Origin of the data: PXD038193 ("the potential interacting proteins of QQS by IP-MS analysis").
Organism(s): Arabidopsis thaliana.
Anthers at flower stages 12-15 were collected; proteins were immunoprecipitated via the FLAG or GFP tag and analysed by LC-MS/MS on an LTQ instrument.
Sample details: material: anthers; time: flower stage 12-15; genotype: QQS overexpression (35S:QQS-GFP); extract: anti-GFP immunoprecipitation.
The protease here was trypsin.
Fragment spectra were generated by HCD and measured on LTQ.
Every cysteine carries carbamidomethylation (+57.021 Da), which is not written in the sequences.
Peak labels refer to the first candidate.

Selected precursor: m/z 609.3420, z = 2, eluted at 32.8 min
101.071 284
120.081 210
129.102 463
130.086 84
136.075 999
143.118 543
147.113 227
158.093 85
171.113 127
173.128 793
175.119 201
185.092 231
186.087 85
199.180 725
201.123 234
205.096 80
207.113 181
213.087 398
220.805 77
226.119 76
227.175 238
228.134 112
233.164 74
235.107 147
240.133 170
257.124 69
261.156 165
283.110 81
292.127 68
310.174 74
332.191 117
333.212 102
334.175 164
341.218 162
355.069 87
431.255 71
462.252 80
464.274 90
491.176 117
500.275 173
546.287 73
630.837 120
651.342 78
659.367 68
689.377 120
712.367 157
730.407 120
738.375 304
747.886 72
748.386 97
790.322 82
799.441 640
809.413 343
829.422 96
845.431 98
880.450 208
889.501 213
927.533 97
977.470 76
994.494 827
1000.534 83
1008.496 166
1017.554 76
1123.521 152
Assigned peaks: y1 +K at 147.113; y3 +SV at 333.212; y4 +E at 462.252; y6 +NL at 689.377; y8 +SL at 889.501; y9 +Q at 1017.554; b2 +SL at 201.123; y1-H2O at 129.102; y1-NH3 at 130.086; y9-NH3 at 1000.534; y9-H2O++ at 500.275; a2 at 173.128; imm Q at 101.071
Top hit: SLQSLNLESVK - confident, 99%
PTMs: none
Molecular formula: C52H92N14O19
Precursor error: +2.6 ppm
Intensity explained: 23%
Measured neutral mass: 1216.669 Da